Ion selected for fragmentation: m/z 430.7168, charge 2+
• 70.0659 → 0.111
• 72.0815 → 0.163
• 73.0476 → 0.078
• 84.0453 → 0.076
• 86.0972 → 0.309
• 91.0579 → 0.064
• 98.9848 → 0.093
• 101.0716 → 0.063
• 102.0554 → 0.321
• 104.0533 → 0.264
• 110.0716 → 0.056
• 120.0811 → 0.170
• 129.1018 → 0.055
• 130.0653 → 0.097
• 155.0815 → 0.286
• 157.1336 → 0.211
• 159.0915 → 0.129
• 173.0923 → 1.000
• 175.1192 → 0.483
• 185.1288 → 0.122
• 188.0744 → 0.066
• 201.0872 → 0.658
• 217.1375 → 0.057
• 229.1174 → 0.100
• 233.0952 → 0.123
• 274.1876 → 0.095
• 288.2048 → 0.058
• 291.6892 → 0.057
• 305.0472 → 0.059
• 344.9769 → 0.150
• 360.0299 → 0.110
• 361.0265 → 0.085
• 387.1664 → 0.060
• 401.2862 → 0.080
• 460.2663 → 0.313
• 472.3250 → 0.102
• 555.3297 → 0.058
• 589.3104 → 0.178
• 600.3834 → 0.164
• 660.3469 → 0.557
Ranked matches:
#1 AEAEWVR (0.99)
Modified residues: none
Molecular formula: C38H57N11O12
Monoisotopic mass: 859.4188 Da
Error: +0.3 ppm
Share of listed intensity explained: 55%
Bonds covered: 5 of 6
Protein: Metallo-beta-lactamase domain-containing protein (FRAAL1967, Q0RPB6)
Residues: 105-111
Taxon: Frankia alni
Order taken from the database: A1-E2
Annotation: 72.0815: immonium V | 84.0453: immonium E-H2O | 102.0554: immonium E | 159.0915: immonium W | 173.0923: a2 | 175.1192: y1 | 201.0872: b2 | 274.1876: y2 | 387.1664: internal AEW | 460.2663: y3 | 589.3104: y4 | 660.3469: y5

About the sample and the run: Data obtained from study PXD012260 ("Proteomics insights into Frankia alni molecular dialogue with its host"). The sample material stems from Frankia alni ACN14a. Sample conditions: strain: ACN14a. Digestion of the proteins employed trypsin. The instrument used was Q Exactive.